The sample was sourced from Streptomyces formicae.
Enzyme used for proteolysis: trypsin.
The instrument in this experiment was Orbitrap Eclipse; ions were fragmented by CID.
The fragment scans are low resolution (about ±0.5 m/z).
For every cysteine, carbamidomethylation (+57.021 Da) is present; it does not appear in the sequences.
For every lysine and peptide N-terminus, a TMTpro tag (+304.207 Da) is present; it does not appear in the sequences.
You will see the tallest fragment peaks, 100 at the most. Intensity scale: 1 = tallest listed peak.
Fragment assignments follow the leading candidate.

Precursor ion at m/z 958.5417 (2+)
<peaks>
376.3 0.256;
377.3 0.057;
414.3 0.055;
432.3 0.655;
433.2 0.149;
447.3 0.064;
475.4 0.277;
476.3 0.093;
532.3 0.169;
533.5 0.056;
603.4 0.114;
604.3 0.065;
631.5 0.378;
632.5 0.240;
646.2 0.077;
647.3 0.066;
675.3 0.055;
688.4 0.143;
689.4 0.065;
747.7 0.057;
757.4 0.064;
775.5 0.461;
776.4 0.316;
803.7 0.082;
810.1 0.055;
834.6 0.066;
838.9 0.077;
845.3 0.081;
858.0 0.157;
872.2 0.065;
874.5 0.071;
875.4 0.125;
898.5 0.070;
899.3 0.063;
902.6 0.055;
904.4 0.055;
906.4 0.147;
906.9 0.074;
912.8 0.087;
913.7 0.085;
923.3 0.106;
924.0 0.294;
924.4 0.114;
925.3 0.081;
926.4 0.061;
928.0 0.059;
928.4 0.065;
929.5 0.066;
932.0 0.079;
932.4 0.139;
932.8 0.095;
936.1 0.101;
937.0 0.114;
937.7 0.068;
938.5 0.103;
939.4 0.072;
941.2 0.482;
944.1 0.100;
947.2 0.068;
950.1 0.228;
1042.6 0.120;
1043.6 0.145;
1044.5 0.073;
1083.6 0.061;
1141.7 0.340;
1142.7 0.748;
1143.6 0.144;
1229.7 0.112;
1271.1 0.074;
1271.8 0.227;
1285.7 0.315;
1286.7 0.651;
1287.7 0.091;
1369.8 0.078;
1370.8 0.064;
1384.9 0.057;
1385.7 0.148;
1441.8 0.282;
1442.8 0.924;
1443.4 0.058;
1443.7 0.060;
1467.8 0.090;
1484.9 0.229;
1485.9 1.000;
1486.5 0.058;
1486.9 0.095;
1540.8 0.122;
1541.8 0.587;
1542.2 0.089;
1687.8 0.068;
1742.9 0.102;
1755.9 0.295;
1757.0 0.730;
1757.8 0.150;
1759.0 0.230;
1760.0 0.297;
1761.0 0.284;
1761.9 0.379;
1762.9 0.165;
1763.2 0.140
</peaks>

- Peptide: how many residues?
  A total of 17 residues.

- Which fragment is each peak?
  * 432.3 = y4
* 646.2 = y6 +VD
* 874.5 = y8 +VE
* 1141.7 = y11 +PGI
* 1285.7 = y13 +GS
* 1384.9 = y14 +V
* 1441.8 = y15 +G
* 1540.8 = y16 +V
* 376.3 = b1 +A
* 475.4 = b2 +V
* 532.3 = b3 +G
* 631.5 = b4 +V
* 688.4 = b5 +G
* 929.5 = b8 +SPG
* 1042.6 = b9 +I
* 1369.8 = b12 +VEV
* 1484.9 = b13 +D
* 1541.8 = b14 +G
* 414.3 = y4-18
* 447.3 = a2
* 603.4 = a4
* 775.5 = y7 or b6
* 377.3 = b1 M+1
* 433.2 = y4 M+1
* 476.3 = b2 M+1
* 533.5 = b3 M+1
* 689.4 = b5 M+1
* 1370.8 = b12 M+1

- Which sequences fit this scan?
  AVGVGSPGIVEVDGTVR
Match probability: 99%

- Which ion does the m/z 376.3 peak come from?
  That's b1 at m/z 376.3, in other words the first residue (A), charge 1+.

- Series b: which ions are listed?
  b1, b2, b3, b4, b5, b8, b9, b12, b13 and b14.

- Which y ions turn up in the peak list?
  y4, y6, y8, y11, y13, y14, y15 and y16.

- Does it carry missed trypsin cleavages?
  Zero.